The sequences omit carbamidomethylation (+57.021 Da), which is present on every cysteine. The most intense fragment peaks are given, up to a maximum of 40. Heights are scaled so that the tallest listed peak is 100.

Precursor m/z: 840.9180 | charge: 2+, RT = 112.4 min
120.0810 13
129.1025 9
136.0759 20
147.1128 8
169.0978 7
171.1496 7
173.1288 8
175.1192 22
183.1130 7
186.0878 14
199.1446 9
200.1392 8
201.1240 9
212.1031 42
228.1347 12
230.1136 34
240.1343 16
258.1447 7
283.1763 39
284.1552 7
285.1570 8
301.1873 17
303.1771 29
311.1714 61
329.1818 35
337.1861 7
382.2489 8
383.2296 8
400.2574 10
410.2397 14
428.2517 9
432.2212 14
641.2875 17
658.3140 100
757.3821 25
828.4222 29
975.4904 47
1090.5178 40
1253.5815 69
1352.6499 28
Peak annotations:
- 175.1192: y1
- 303.1771: y2
- 432.2212: y3
- 658.3140: y5
- 757.3821: y6
- 828.4222: y7
- 975.4904: y8
- 1090.5178: y9
- 1253.5815: y10
- 1352.6499: y11
- 230.1136: b3
- 329.1818: b4
- 428.2517: b5
- 641.2875: y5-NH3
- 212.1031: b3-H2O
- 311.1714: b4-H2O
- 410.2397: b5-H2O
- 301.1873: a4
- 400.2574: a5
- 171.1496: internal VV-CO
- 173.1288: internal TV-CO
- 183.1130: internal TV-H2O
- 199.1446: internal VV
- 201.1240: internal TV
- 240.1343: internal GTV-H2O
- 258.1447: internal GTV
- 120.0810: Imm-F
- 136.0759: Imm-Y
ID: AGTVVYDFAVPEEQR 99%
Formula: C75H113N19O25; Calculated mass: 1679.8155 Da; Error: +3.5 ppm; Intensity explained: 85%; Protein: LiPid Depleted (lpd-9, Q22641); Protein positions: 99-113; Taxon: Caenorhabditis elegans

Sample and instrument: Species in the dataset: Caenorhabditis elegans and Homo sapiens. Peptides were generated by digestion with trypsin. Instrument: Q Exactive HF; fragmentation: HCD.